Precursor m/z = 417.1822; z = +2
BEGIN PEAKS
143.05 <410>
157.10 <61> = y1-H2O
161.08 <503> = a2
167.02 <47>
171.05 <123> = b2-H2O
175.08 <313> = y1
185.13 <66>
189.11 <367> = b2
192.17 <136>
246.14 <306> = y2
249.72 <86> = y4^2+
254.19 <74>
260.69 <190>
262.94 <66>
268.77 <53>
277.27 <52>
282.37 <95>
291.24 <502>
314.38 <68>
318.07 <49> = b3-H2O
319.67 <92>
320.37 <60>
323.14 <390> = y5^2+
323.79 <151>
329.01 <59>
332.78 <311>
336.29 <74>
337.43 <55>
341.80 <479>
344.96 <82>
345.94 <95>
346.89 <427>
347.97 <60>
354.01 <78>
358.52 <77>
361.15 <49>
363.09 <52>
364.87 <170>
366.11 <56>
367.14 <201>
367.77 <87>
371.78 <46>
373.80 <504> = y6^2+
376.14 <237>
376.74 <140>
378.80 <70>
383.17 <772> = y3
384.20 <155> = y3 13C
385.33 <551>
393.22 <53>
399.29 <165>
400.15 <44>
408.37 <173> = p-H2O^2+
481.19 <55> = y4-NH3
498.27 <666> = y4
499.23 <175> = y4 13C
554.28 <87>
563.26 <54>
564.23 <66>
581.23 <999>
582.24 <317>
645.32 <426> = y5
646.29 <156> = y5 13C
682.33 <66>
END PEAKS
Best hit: STM(+15.99)DHAR
Certainty: confident
Other contenders: none close
Elemental formula: C31H52N12O13S | Calculated monoisotopic mass: 832.3498 Da | Precursor mass error: +0.1 ppm | Backbone bonds with an ion: 6 of 6 | Taxon: Mus musculus | Measured neutral mass: 832.350 Da

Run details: Derived from Mus musculus. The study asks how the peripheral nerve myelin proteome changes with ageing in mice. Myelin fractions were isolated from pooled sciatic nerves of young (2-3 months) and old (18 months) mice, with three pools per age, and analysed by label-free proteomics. Experimental condition: strain: C57BL/6J; material: sciatic nerve myelin fraction (pooled nerves); extract: myelin isolated by sucrose gradient ultracentrifugation. Digestion of the proteins employed trypsin. Fragmentation by HCD; spectra measured on Orbitrap Fusion Lumos. Fragment m/z values are accurate only to about 0.5.